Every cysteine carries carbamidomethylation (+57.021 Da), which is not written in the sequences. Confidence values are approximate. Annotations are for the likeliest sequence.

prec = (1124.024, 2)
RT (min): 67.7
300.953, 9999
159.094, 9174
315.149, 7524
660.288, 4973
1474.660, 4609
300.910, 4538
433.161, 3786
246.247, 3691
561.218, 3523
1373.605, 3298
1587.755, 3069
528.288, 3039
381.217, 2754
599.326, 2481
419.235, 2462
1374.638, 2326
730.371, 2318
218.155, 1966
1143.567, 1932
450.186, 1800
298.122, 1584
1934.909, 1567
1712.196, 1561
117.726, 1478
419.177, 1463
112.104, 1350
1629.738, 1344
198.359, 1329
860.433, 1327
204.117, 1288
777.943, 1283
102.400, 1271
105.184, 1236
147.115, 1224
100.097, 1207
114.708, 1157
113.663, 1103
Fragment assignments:
147.115 y1 +K
218.155 y2 +A
381.217 y3 +Y
528.288 y4 +F
599.326 y5 +A
730.371 y6 +M
1143.567 y10
1474.660 y13 +TDD
1587.755 y14 +L
433.161 b3 +DMW
561.218 b4 +Q
660.288 b5 +V
315.149 internal-WQ
159.094 imm W
Assignment: DMWQVLTDDGNIEMAFYAK (0.99)
Mods: none
Formula: C100H147N23O32S2
Theoretical neutral mass: 2246.0024 Da
Intensity explained: 51%
Bond coverage: 11 of 18
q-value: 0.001
Order not fixed by the main ion series: D1-W3, T7-D9, G10-E13

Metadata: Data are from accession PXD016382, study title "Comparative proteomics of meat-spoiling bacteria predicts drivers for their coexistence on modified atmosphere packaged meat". Sample conditions: material: bacterial cells; medium: meat simulation medium; time: exponential growth phase. Digestion protease: trypsin. Instrument and fragmentation method: Q Exactive HF-X, HCD.